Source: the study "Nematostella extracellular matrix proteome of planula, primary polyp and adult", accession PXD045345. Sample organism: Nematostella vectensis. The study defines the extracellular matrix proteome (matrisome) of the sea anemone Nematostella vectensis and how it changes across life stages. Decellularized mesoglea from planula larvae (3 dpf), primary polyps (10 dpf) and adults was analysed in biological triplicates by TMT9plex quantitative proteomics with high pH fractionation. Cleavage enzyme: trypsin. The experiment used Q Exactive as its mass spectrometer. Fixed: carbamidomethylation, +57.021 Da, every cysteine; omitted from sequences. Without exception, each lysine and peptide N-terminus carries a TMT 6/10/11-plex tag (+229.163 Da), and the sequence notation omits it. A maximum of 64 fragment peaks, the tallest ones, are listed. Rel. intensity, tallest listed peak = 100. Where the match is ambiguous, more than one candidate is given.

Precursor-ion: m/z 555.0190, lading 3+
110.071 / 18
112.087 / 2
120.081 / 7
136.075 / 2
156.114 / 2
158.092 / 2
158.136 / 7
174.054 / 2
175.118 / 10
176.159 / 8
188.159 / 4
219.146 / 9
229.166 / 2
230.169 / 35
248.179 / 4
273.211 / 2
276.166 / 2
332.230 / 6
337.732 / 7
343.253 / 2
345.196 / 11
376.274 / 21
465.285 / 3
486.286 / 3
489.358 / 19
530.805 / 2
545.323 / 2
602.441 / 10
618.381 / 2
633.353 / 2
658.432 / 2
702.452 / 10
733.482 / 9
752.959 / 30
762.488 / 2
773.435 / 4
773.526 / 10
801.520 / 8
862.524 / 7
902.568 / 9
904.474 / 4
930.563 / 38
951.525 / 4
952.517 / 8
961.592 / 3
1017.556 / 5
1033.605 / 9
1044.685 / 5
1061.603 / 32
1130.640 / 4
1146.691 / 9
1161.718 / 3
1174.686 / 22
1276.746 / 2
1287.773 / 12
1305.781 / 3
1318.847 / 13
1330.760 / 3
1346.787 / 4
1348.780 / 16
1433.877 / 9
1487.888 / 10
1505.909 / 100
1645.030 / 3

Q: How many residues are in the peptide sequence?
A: The peptide is 8 residues long.

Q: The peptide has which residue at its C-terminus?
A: That is lysine (K).

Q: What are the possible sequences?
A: DKVEMIIK
Certainty: 0.99

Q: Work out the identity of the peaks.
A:
y(1): 376.27
y(2): 489.36
y(3): 602.44
y(4): 733.48
y(5): 862.52
y(6): 961.59
y(7): 1318.85
b(1): 345.20
b(2): 702.45
b(3): 801.52
b(4): 930.56
b(5): 1061.60
b(6): 1174.69
b(7): 1287.77
a(3): 773.53
a(4): 902.57
a(5): 1033.61
a(6): 1146.69
tag ion: 230.17

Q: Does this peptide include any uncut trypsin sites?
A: Yes: after K2 (1 in all).